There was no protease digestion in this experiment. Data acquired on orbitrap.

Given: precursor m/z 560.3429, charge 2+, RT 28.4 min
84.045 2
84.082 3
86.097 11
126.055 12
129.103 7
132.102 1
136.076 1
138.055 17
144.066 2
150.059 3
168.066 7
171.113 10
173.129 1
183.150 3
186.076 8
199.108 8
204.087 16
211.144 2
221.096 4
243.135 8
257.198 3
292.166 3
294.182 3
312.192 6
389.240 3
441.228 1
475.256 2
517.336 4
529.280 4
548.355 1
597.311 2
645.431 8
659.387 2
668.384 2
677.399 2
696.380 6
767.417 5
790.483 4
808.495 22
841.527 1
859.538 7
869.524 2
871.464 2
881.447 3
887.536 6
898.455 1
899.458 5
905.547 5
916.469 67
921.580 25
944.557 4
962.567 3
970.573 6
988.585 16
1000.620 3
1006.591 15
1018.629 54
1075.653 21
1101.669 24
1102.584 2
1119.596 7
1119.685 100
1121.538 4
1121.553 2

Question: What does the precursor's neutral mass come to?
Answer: From (m/z − 1.00728) × 2 we get 1118.671 Da.

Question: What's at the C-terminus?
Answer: Leucine or isoleucine, L/I.

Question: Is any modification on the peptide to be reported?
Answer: None.

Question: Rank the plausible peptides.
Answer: {"TPLYKKKEL": "99%"}

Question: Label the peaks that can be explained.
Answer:
84.05 → imm E-H2O
84.08 → imm K-NH3
86.10 → imm L/I
132.10 → y1
136.08 → imm Y
171.11 → a2
199.11 → b2
243.14 → y2-H2O
294.18 → b3-H2O
312.19 → b3
389.24 → y3
475.26 → b4
517.34 → y4
548.36 → internal-YKKK
645.43 → y5
790.48 → y6-H2O
808.50 → y6
841.53 → b7-H2O
859.54 → b7
921.58 → y7
970.57 → b8-H2O
988.59 → b8
1000.62 → y8-H2O
1018.63 → y8
1119.69 → parent

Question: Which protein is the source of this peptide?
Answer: Fibrillin-1 (FBN1, P35555), residues 2834 to 2842.